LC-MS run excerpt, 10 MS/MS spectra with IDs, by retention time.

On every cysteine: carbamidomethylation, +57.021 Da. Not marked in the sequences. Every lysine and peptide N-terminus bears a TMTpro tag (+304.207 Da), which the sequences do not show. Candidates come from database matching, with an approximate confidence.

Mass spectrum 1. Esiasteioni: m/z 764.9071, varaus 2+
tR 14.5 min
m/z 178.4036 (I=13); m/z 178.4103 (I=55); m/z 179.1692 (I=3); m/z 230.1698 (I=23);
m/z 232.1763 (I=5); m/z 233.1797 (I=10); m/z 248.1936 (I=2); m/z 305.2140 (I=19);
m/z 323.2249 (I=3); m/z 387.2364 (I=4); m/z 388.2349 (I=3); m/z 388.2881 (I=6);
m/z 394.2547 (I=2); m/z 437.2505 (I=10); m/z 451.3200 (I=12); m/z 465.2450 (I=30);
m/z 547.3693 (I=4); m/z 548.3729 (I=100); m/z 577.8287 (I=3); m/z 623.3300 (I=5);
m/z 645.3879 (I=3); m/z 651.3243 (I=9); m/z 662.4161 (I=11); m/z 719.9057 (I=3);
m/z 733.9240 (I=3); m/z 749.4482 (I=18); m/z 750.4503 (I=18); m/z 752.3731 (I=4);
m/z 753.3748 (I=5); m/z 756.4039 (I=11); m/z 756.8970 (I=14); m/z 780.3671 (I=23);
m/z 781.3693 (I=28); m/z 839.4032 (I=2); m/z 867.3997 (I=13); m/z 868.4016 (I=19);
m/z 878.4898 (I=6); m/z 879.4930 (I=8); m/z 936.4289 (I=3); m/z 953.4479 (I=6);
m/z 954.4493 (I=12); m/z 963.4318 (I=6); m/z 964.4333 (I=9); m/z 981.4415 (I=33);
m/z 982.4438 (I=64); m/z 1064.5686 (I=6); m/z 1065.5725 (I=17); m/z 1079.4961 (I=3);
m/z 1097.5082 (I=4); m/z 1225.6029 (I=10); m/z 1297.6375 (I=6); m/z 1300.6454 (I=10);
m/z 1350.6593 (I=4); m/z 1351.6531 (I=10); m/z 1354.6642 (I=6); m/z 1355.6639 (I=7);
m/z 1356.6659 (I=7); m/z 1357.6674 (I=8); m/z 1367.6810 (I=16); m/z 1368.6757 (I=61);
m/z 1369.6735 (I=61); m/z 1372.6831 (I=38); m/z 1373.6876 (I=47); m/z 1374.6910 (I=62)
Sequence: CWESNPK
Confidence in the match: 0.99
Identified fragments:
- whole tag, 305.2140
- a1+, 437.2505
- y1+, 451.3200
- b1+, 465.2450
- y2+, 548.3729
- a2+, 623.3300
- y3-NH3+, 645.3879
- b2+, 651.3243
- y3+, 662.4161
- y4+, 749.4482
- a3+, 752.3731
- b3+, 780.3671
- a4+, 839.4032
- b4+, 867.3997
- y5+, 878.4898
- a5+, 953.4479
- b5-H2O+, 963.4318
- b5+, 981.4415
- y6+, 1064.5686

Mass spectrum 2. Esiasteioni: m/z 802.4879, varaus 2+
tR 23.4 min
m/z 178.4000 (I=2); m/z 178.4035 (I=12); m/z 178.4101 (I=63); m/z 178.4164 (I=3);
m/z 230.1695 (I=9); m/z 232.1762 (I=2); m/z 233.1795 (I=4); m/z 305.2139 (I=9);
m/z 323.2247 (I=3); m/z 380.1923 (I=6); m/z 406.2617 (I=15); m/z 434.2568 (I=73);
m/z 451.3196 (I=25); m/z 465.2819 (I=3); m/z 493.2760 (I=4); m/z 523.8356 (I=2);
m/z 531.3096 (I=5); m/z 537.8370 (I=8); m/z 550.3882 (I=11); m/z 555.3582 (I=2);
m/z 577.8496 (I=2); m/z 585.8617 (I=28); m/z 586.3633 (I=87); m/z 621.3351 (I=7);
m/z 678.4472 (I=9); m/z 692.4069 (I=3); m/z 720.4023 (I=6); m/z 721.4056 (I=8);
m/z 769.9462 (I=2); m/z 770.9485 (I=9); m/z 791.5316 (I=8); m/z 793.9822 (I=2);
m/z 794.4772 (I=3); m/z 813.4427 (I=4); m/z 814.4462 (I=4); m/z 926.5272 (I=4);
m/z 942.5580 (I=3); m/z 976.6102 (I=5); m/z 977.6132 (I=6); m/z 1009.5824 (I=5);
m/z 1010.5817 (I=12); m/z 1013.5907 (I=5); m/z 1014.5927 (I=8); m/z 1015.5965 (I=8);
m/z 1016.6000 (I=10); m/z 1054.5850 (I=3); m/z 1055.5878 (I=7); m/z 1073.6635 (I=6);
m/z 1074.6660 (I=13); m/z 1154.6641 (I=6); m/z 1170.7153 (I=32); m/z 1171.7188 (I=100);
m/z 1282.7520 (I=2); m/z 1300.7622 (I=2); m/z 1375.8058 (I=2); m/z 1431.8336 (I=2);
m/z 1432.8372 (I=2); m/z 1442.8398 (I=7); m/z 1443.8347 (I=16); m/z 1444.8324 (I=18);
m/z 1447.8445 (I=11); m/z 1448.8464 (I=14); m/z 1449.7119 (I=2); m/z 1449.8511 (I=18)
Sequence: EPPGQLQVK
Confidence in the match: 0.99
Identified fragments:
- whole tag, 305.2139
- internal-PPGQ, 380.1923
- a1+, 406.2617
- b1+, 434.2568
- y1+, 451.3196
- internal-PPGQL, 493.2760
- b2+, 531.3096
- y2+, 550.3882
- y8++, 585.8617
- internal-PPGQLQ, 621.3351
- y3+, 678.4472
- y4+, 791.5316
- b5+, 813.4427
- b6+, 926.5272
- y6+, 976.6102
- y6+ isotope, 977.6132
- b7+, 1054.5850
- y7+, 1073.6635
- y8+, 1170.7153

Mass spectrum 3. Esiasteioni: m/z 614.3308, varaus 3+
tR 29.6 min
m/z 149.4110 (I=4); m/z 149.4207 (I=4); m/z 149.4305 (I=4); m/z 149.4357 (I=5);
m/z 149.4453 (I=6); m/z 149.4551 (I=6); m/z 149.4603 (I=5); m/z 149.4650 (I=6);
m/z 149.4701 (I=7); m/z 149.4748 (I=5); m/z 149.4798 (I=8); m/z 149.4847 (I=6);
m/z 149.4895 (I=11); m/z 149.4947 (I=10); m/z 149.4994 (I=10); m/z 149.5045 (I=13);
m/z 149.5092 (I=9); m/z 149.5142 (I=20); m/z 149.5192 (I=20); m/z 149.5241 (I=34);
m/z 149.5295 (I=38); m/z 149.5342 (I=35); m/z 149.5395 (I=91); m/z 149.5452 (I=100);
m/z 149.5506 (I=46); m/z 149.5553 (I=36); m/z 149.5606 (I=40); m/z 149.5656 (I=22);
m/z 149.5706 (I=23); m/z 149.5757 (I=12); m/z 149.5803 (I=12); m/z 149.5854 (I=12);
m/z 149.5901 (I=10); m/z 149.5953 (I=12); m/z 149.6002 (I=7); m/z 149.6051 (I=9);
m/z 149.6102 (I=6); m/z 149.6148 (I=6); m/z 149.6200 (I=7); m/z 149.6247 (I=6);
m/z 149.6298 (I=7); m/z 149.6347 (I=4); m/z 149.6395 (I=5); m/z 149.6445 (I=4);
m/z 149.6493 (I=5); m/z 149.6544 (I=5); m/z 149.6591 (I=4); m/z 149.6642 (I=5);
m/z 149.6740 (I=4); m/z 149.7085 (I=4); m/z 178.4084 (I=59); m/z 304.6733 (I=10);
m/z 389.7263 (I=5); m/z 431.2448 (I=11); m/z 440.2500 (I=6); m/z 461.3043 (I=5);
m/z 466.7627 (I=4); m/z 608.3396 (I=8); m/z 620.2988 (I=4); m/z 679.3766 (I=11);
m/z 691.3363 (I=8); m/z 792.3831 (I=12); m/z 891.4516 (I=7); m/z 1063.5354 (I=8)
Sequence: GVM[Oxidation]AVTAVTATAASDR
Confidence in the match: 0.90
Identified fragments:
- b2+, 461.3043
- b3+, 608.3396
- y6+, 620.2988
- b4+, 679.3766
- y7+, 691.3363
- y8+, 792.3831
- y9+, 891.4516
- y11+, 1063.5354

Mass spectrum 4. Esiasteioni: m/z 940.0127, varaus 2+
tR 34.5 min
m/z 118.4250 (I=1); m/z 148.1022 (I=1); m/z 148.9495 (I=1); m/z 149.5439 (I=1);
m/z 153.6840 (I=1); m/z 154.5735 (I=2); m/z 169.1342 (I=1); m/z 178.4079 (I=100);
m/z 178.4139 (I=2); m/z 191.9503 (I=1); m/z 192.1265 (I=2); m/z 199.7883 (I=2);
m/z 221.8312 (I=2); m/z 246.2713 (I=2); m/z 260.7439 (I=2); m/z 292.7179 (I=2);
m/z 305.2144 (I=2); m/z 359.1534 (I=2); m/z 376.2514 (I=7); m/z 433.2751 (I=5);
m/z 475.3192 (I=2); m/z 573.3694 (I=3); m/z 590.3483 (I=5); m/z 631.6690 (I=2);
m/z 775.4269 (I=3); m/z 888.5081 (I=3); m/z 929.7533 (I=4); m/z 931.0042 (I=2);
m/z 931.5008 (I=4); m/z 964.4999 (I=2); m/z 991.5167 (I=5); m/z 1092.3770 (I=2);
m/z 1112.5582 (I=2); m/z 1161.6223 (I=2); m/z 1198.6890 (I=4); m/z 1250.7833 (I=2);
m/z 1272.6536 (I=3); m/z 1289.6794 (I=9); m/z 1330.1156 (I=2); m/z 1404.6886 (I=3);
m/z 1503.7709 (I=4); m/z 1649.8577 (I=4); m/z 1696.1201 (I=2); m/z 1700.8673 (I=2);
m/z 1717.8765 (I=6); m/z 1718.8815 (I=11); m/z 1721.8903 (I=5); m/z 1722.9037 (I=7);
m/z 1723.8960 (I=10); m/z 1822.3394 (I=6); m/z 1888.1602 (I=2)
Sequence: AVDQGISNTSLLNSR
Confidence in the match: 0.90
Identified fragments:
- whole tag, 305.2144
- b1+, 376.2514
- b2+, 475.3192
- b3+, 590.3483
- b5+, 775.4269
- b6+, 888.5081
- prec-H2O++, 931.0042
- prec-NH3++, 931.5008
- y9+, 991.5167
- y11+, 1161.6223
- y12-NH3+, 1272.6536
- y12+, 1289.6794
- y14+, 1503.7709

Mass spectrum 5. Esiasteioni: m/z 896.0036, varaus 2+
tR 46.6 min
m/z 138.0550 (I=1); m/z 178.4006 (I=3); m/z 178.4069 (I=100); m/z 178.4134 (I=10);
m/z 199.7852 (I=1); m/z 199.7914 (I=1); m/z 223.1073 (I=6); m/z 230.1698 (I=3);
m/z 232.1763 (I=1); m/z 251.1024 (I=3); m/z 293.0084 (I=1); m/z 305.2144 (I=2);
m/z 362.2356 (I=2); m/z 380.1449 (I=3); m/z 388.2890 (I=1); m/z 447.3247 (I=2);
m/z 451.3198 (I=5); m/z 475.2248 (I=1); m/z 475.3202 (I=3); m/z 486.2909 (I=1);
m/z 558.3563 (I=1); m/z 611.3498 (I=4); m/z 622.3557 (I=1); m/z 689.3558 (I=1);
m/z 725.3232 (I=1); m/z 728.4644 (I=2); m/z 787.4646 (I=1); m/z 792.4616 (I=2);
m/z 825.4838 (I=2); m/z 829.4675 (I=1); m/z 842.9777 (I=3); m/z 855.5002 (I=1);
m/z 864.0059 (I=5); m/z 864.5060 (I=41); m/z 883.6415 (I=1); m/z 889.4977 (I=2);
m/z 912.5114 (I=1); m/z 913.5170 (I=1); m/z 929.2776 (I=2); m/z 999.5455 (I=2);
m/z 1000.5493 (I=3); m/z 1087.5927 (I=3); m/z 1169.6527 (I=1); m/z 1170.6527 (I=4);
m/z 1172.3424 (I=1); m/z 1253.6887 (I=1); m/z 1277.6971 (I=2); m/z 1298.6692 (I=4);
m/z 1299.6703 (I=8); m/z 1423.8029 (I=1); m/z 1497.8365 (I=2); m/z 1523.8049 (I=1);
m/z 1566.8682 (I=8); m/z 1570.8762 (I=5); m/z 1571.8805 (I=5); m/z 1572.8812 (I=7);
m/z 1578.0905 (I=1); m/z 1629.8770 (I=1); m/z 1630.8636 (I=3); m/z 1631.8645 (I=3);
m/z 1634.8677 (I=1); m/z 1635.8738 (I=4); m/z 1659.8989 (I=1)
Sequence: GLM[Oxidation]GISSTLCK
Confidence in the match: 0.90
Identified fragments:
- whole tag, 305.2144
- b1+, 362.2356
- a2+, 447.3247
- y1+, 451.3198
- b2+, 475.3202
- b3-CH4SO+, 558.3563
- y2+, 611.3498
- b3+, 622.3557
- b5-CH4SO+, 728.4644
- b5+, 792.4616
- y4+, 825.4838
- prec-CH4SO++, 864.0059
- y5+, 912.5114
- y5+ isotope, 913.5170
- y6+, 999.5455
- y8+, 1169.6527
- y9-H2O+, 1298.6692
- y9-NH3+, 1299.6703

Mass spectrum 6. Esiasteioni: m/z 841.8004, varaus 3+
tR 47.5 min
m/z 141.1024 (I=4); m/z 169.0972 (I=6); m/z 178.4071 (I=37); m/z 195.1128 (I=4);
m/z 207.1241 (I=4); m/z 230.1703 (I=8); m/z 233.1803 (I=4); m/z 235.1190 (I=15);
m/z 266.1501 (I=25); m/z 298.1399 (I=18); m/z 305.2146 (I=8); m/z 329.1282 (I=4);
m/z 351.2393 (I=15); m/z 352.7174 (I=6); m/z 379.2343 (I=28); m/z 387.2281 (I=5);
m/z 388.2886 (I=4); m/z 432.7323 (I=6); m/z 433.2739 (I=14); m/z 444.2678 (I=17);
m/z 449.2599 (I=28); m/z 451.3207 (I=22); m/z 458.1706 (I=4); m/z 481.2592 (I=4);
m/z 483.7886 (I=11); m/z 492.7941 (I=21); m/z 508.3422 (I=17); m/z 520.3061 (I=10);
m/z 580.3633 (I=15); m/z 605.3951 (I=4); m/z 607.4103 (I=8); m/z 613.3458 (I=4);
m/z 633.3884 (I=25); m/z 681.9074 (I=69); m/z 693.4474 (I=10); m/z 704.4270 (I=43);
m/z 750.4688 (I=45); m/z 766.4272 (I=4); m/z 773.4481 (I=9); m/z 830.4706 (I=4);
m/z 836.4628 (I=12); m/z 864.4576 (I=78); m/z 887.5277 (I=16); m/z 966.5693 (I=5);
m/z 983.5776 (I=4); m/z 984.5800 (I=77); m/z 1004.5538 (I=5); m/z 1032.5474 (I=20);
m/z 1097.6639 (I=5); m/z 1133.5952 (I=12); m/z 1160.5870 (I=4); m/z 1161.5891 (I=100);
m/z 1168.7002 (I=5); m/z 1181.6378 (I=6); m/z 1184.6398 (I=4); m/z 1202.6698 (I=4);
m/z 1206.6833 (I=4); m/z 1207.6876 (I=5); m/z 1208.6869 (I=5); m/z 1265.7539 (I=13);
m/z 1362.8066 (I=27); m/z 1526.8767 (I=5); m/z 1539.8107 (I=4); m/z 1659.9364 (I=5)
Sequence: QSLACPAEPPALPHGLEK
Confidence in the match: 0.99
Identified fragments:
- internal-PA-CO, 141.1024
- internal-PA, 169.0972
- internal-PP, 195.1128
- internal-PH-CO, 207.1241
- internal-PH, 235.1190
- internal-PPA, 266.1501
- internal-PAE, 298.1399
- whole tag, 305.2146
- internal-ACP, 329.1282
- internal-PPAL, 379.2343
- b1+, 433.2739
- y5++, 444.2678
- y1+, 451.3207
- internal-CPAE, 458.1706
- y6-H2O++, 483.7886
- y6++, 492.7941
- b2+, 520.3061
- y2+, 580.3633
- a3+, 605.3951
- internal-PPALPH, 613.3458
- b3+, 633.3884
- y10++, 681.9074
- y3+, 693.4474
- b4+, 704.4270
- y4+, 750.4688
- y13++, 830.4706
- a5+, 836.4628
- b5+, 864.4576
- y5+, 887.5277
- y6-H2O+, 966.5693
- y6+, 984.5800
- a7+, 1004.5538
- b7+, 1032.5474
- y7+, 1097.6639
- a8+, 1133.5952
- b8+, 1161.5891
- y8+, 1168.7002
- y9+, 1265.7539
- y10+, 1362.8066
- b12+, 1539.8107
- y13+, 1659.9364

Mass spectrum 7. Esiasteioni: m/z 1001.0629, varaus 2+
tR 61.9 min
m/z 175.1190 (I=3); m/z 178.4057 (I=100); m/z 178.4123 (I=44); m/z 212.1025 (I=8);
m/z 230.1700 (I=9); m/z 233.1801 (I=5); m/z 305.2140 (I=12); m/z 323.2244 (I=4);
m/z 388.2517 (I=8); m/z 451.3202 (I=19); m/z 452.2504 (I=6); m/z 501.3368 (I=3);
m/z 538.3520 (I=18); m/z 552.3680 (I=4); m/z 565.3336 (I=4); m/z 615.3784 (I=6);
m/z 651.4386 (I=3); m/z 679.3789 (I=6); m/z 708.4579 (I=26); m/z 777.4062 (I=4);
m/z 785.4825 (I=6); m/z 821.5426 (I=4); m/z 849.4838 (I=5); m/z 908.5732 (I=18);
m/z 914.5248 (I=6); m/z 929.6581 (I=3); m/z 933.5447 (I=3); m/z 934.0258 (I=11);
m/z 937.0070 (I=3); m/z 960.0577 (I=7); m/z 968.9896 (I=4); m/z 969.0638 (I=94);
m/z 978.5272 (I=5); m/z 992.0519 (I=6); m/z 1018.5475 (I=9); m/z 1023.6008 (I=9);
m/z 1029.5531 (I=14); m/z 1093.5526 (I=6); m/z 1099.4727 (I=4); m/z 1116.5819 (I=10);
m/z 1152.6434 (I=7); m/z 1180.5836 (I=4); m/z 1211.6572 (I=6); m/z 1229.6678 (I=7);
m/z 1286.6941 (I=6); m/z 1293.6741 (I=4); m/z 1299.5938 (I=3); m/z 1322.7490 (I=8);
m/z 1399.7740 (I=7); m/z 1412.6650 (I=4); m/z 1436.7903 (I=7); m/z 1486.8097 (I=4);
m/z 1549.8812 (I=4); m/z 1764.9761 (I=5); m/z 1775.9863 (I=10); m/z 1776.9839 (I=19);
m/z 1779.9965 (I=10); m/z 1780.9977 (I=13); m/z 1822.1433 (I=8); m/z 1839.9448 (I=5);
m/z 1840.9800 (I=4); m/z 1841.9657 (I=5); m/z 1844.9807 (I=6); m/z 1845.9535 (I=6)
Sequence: M[Oxidation]LNGLEDSIGLSK
Confidence in the match: 0.99
Identified fragments:
- whole tag, 305.2140
- y1+, 451.3202
- b1+, 452.2504
- b2-CH4SO+, 501.3368
- y2+, 538.3520
- b2+, 565.3336
- b3-CH4SO+, 615.3784
- y3+, 651.4386
- b3+, 679.3789
- y4+, 708.4579
- b5-CH4SO+, 785.4825
- y5+, 821.5426
- b5+, 849.4838
- y6+, 908.5732
- b6-CH4SO+, 914.5248
- prec-CH4SO++, 969.0638
- b6+, 978.5272
- prec-H2O++, 992.0519
- y7+, 1023.6008
- b7-CH4SO+, 1029.5531
- b7+, 1093.5526
- b8-CH4SO+, 1116.5819
- y8+, 1152.6434
- b8+, 1180.5836
- b9-CH4SO+, 1229.6678
- b10-CH4SO+, 1286.6941
- b9+, 1293.6741
- y10+, 1322.7490
- b11-CH4SO+, 1399.7740
- y11+, 1436.7903
- b12-CH4SO+, 1486.8097
- y12+, 1549.8812

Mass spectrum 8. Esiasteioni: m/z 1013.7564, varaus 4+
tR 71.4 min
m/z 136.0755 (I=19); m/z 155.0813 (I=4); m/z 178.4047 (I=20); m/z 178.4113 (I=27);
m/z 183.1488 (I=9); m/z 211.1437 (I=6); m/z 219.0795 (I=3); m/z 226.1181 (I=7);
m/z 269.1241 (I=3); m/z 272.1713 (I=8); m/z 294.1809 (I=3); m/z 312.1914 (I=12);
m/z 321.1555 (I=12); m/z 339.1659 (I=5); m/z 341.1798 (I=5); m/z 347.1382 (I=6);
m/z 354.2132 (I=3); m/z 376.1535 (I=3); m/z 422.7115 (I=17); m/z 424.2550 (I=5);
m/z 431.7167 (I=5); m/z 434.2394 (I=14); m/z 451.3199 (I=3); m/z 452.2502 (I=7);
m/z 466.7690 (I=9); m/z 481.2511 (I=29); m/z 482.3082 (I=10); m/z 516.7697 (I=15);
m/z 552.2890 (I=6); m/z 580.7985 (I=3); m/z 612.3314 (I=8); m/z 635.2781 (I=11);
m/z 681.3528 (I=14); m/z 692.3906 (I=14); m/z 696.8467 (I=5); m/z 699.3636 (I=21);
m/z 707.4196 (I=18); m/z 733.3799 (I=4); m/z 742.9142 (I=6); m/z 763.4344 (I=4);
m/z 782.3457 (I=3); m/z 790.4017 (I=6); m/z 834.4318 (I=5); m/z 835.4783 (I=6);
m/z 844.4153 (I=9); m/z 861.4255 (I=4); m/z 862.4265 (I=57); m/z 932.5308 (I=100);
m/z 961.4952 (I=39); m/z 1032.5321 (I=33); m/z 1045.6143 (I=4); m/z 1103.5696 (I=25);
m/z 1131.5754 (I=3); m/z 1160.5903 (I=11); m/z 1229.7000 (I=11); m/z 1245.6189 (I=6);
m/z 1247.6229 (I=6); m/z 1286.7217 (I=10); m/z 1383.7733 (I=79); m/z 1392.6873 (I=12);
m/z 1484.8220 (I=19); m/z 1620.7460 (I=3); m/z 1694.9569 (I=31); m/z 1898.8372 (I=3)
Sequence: GSYSYVAAGSSGNDYDLM[Oxidation]AQPITPGPSIPGAPQPIPR
Confidence in the match: 0.99
Identified fragments:
- immonium Y, 136.0755
- internal-PG, 155.0813
- internal-PI-CO, 183.1488
- internal-PI, 211.1437
- internal-M[Oxidation]A, 219.0795
- internal-QP, 226.1181
- y2+, 272.1713
- internal-PIT-H2O, 294.1809
- internal-PIT, 312.1914
- internal-PGPS, 339.1659
- internal-M[Oxidation]AQ, 347.1382
- y6++, 354.2132
- internal-DLM[Oxidation], 376.1535
- internal-PGPSI, 452.2502
- y9++, 466.7690
- y4+, 482.3082
- b3+, 612.3314
- b4-H2O+, 681.3528
- y14++, 692.3906
- b4+, 699.3636
- y6+, 707.4196
- y15++, 742.9142
- a5+, 834.4318
- y8+, 835.4783
- b5-H2O+, 844.4153
- b5+, 862.4265
- y9+, 932.5308
- b6+, 961.4952
- b7+, 1032.5321
- y10+, 1045.6143
- b8+, 1103.5696
- b9+, 1160.5903
- y12+, 1229.7000
- b10+, 1247.6229
- y13+, 1286.7217
- y14+, 1383.7733
- y15+, 1484.8220
- b14+, 1620.7460
- y17+, 1694.9569
- b16+, 1898.8372

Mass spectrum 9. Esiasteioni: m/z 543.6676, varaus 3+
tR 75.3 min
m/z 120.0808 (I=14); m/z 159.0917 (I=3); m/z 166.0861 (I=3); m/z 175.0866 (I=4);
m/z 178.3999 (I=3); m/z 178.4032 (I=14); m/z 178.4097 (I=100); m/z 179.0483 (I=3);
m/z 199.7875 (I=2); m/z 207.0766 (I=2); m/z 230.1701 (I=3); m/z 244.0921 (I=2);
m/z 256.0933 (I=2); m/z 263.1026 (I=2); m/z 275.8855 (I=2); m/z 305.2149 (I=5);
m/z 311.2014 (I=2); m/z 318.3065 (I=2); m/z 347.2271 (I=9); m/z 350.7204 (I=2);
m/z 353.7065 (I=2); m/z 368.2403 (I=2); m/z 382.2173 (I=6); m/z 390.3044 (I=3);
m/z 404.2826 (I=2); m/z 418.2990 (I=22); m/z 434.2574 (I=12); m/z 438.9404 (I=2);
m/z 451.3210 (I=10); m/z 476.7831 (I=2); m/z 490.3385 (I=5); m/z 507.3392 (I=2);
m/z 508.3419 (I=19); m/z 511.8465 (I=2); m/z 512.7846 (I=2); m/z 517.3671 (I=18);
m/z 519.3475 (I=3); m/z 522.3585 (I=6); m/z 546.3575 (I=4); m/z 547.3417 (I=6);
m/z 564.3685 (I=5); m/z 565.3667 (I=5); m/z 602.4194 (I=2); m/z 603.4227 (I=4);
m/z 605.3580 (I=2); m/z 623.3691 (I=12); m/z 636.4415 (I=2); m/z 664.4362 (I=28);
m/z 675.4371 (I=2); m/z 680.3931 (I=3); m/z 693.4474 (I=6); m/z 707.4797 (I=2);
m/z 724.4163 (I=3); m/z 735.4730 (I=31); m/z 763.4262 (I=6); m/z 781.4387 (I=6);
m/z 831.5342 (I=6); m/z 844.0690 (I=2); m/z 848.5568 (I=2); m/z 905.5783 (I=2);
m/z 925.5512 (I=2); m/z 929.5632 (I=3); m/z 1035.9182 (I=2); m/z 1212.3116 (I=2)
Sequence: LVFALGTDGK
Confidence in the match: 0.99
Identified fragments:
- immonium F, 120.0808
- whole tag, 305.2149
- y4-H2O++, 353.7065
- y5-H2O++, 382.2173
- a1+, 390.3044
- b1+, 418.2990
- y1+, 451.3210
- y2+, 508.3419
- b2+, 517.3671
- y3-H2O+, 605.3580
- y3+, 623.3691
- a3+, 636.4415
- b3+, 664.4362
- a4+, 707.4797
- y4+, 724.4163
- b4+, 735.4730
- y5-H2O+, 763.4262
- y5+, 781.4387
- b5+, 848.5568
- b6+, 905.5783

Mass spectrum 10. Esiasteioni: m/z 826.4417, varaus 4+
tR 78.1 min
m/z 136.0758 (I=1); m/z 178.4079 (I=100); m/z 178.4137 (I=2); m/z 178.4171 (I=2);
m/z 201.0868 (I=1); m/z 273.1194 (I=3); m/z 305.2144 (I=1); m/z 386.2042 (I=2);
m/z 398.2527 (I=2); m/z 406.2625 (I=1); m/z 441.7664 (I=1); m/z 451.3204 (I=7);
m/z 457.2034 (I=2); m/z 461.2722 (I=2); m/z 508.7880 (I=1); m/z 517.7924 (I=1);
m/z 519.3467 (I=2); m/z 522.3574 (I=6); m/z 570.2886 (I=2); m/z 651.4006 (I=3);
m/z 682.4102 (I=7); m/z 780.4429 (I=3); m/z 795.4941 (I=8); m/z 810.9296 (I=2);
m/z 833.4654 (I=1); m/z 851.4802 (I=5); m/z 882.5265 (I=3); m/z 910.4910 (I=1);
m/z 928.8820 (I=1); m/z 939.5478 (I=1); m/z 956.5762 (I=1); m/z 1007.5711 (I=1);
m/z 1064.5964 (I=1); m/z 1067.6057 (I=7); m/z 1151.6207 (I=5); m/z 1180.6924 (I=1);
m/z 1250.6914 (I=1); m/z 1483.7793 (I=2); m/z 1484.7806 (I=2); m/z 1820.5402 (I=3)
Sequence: TIYISGQIGMDPSSGQLVSGGVAEEAK
Confidence in the match: 0.99
Identified fragments:
- immonium Y, 136.0758
- internal-SGQ, 273.1194
- whole tag, 305.2144
- internal-ISGQ, 386.2042
- b1+, 406.2625
- y1+, 451.3204
- internal-PSSGQ, 457.2034
- b2+, 519.3467
- y2+, 522.3574
- internal-PSSGQL, 570.2886
- y3+, 651.4006
- b3+, 682.4102
- y4+, 780.4429
- b4+, 795.4941
- y5-H2O+, 833.4654
- y5+, 851.4802
- b5+, 882.5265
- y16++, 910.4910
- b6+, 939.5478
- y7+, 1007.5711
- y8+, 1064.5964
- b7+, 1067.6057
- y9+, 1151.6207
- b8+, 1180.6924
- y10+, 1250.6914
- b11+, 1483.7793
- b11+ isotope, 1484.7806

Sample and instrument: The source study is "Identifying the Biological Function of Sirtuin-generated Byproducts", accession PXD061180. Sample source (organism): Homo sapiens. Peptides were produced with trypsin as the protease. Acquisition details: instrument Orbitrap Fusion Lumos, fragmentation HCD.